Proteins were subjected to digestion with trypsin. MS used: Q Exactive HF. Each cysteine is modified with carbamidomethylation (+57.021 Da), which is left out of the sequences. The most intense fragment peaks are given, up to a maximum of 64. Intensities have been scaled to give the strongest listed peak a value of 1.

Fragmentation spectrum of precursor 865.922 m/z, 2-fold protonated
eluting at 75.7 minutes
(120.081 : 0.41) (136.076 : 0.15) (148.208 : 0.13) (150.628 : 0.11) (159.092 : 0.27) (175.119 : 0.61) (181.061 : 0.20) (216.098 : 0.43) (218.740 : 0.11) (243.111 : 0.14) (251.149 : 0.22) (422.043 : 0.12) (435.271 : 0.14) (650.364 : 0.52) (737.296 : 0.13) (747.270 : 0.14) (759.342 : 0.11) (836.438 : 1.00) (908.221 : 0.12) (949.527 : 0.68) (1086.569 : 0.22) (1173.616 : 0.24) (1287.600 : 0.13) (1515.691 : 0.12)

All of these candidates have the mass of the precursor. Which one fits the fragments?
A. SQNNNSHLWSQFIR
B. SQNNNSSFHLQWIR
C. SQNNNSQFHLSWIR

Option A. Totals of matched b and y ions: 7 for A, 4 for B and 4 for C.

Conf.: 0.99
Fragment matches:
120.081 immonium F
159.092 immonium W
175.119 y1
216.098 b2
251.149 internal HL
435.271 y3
650.364 y5
836.438 y6
949.527 y7
1173.616 y9